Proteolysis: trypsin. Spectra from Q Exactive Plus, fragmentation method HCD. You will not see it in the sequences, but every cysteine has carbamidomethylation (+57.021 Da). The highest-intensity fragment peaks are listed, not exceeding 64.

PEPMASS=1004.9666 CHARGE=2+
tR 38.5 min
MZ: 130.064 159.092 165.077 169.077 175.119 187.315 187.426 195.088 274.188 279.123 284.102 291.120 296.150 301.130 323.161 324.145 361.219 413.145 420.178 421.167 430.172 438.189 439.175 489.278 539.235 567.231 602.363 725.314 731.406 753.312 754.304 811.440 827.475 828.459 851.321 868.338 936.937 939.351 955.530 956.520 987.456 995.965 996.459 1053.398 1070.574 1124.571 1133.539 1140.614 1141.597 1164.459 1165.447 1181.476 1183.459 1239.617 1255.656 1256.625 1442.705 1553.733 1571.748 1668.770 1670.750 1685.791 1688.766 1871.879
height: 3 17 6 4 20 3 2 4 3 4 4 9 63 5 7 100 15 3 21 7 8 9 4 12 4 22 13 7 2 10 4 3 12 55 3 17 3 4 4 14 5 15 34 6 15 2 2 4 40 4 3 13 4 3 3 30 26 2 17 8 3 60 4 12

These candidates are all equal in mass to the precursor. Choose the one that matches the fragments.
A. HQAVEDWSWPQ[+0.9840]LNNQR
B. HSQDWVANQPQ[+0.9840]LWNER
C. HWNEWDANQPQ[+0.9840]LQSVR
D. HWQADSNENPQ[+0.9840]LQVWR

Candidate C, HWNEWDANQPQ[+0.9840]LQSVR. Ion types: b and y; matched: 2 for A, 3 for B, 20 for C and 5 for D.

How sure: 99%
Ion assignments: 159.092 is W immonium; 175.119 is y(1); 274.188 is y(2); 296.150 is a(2); 301.130 is WN internal; 324.145 is b(2); 361.219 is y(3); 420.178 is b(3)-H2O; 421.167 is b(3)-NH3; 430.172 is WNE internal; 438.189 is b(3); 489.278 is y(4); 539.235 is a(4); 567.231 is b(4); 602.363 is y(5); 725.314 is a(5); 731.406 is y(6); 753.312 is b(5); 828.459 is y(7); 868.338 is b(6); 956.520 is y(8); 995.965 is p-H2O^2; 996.459 is p-NH3^2; 1124.571 is y(10)-NH3; 1141.597 is y(10); 1164.459 is b(9)-NH3; 1181.476 is b(9); 1256.625 is y(11); 1442.705 is y(12); 1553.733 is y(13)-H2O; 1571.748 is y(13); 1668.770 is y(14)-NH3; 1685.791 is y(14); 1871.879 is y(15)